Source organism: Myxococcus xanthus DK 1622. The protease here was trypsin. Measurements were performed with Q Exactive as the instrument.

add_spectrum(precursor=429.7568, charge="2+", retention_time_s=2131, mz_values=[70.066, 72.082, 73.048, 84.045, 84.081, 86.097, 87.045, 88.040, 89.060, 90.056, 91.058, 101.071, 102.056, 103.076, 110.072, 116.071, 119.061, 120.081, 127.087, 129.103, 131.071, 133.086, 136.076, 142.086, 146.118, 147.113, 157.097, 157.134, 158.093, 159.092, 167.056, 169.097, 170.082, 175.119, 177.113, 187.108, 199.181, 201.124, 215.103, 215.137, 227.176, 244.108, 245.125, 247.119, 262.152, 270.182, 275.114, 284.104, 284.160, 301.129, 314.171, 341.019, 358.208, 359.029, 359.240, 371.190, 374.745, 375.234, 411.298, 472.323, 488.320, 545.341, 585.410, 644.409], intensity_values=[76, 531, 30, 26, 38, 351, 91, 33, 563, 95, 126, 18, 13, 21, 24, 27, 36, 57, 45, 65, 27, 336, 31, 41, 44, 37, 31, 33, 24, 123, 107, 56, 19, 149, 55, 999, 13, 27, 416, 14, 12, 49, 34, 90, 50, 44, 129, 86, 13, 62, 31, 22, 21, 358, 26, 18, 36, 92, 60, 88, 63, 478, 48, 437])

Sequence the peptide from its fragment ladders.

Precursor record: m/z 429.7568 | charge 2+ | neutral mass 857.499 Da.

Stepping through the y ions from the C-terminus, beginning from water plus a proton (19.018):
y1 175.119: +156.101 = R
y2 262.152: +87.033 = S
y3 375.234: +113.082 = L/I
y4 488.320: +113.086 = L/I
y5 545.341: +57.021 = G
y6 644.409: +99.068 = V
Taking the last y ion from MH+ leaves 214.10 = possibly D + V

b ladder, read from the N-terminal end, beginning with a proton (1.007):
b2 215.103: +214.096 = possibly D + V
b3 314.171: +99.068 = V
b4 371.190: +57.019 = G

Putting the steps together: [214.096]VGLLSR. This is not a full sequence. Mass does not tell L from I, so L stands for either.

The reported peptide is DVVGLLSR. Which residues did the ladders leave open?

214.096: DV, 214.095 by calculation
Calculated mass 857.497 Da; observed 857.499 Da.

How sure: secure, 99%
Peak assignments:
imm(V): 72.082
imm(L/I): 86.097
a1+: 88.040
int VG-CO: 129.103
int VG: 157.097
y1-NH3+: 158.093
y1+: 175.119
a2+: 187.108
int LL-CO: 199.181
int LS: 201.124
b2+: 215.103
int LL: 227.176
y2-NH3+: 245.125
y2+: 262.152
int VGL: 270.182
b3+: 314.171
y3-NH3+: 358.208
b4+: 371.190
y3+: 375.234
y4+: 488.320
y5+: 545.341
y6+: 644.409